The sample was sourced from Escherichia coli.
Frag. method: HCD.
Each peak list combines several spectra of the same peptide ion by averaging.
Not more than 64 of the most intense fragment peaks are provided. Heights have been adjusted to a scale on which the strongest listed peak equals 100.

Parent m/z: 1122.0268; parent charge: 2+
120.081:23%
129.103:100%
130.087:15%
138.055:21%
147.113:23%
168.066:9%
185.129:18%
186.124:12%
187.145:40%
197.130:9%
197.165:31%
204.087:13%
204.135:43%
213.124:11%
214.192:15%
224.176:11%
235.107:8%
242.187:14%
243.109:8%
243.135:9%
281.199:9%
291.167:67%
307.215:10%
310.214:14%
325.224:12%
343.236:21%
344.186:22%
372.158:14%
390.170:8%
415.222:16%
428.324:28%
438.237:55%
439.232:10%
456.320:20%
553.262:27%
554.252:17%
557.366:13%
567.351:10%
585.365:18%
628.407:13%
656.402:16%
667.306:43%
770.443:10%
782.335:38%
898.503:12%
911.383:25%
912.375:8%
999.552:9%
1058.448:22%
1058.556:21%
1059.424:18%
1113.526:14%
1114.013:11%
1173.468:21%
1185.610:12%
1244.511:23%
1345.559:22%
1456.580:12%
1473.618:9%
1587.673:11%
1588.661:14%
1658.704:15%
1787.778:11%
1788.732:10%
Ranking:
1. KITIEANQTADFEDNDFSGK, 99%
Chemical formula: C96H147N25O37; Calculated mass: 2242.0390 Da; Intensity explained: 76%
Ions assigned: 120.081: immonium F; 129.103: y1-H2O; 130.087: y1-NH3; 147.113: y1; 186.124: y2-H2O; 204.135: y2; 214.192: a2; 224.176: b2-H2O; 235.107: int FS; 242.187: b2; 243.109: int NQ; 243.135: int IE; 291.167: y3; 325.224: b3-H2O; 343.236: b3; 344.186: int TIE; 415.222: int TIEA; 428.324: a4; 438.237: y4; 456.320: b4; 553.262: y5; 557.366: a5; 567.351: b5-H2O; 585.365: b5; 628.407: a6; 656.402: b6; 667.306: y6; 770.443: b7; 782.335: y7; 898.503: b8; 911.383: y8; 912.375: y8 iso1; 999.552: b9; 1058.448: y9; 1113.526: p-NH3^2; 1114.013: p-NH3^2 iso1; 1173.468: y10; 1185.610: b11; 1244.511: y11; 1345.559: y12; 1456.580: y13-NH3; 1473.618: y13; 1587.673: y14; 1588.661: y14 iso1; 1658.704: y15